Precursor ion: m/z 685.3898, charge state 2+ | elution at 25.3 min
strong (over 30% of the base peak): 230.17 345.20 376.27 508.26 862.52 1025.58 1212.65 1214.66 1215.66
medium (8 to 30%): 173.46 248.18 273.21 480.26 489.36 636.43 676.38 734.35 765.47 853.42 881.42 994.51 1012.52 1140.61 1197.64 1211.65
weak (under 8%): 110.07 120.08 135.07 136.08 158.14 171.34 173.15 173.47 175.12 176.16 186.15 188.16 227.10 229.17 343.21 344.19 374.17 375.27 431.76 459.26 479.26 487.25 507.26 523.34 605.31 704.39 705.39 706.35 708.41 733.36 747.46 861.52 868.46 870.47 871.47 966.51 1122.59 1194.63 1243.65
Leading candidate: (+229.16)-DYPEFLK(+229.16)
Certainty: 99%
Not ruled out: n/a
Chemical formula: C60[13C]8H102N10[15N]2O17
Calculated mass: 1368.7695 Da
Error: -3.2 ppm
Explained intensity: 60%
Protein match: Putative bifunctional purine biosynthesis protein (CTHT_0057880, G0SCN7)
Position in protein: 150-156
Protein's organism: Chaetomium thermophilum
Observed mass: 1368.765 Da
Residues the ladder does not order: none
Identified fragments:
- 376.27: y1 +K(+229.16)
- 489.36: y2 +L
- 636.43: y3 +F
- 765.47: y4 +E
- 862.52: y5 +P
- 431.76: y5++
- 1025.58: y6 +Y
- 345.20: b1 +(+229.16)-D
- 508.26: b2 +Y
- 605.31: b3 +P
- 734.35: b4 +E
- 881.42: b5 +F
- 994.51: b6 +L
- 747.46: y4-H2O
- 480.26: a2
- 853.42: a5
- 966.51: a6
- 676.38: parent-H2O++
- 227.10: internal PE
- 374.17: internal PEF
- 487.25: internal PEFL
- 120.08: imm. F
- 136.08: imm. Y
- 230.17: cleaved tag

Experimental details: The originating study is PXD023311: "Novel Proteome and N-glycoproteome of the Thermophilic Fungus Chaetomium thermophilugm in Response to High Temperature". Organism(s): Thermochaetoides thermophila. Experimental condition: strain: CGMCC 3.17990; material: mycelium; medium: CCM medium; time: 3 days growth; temperature: 30, 50 and 55 °C mixed in one TMT set; fraction: 17. Proteins were digested with trypsin. Instrument: Q Exactive Plus; fragmentation: HCD.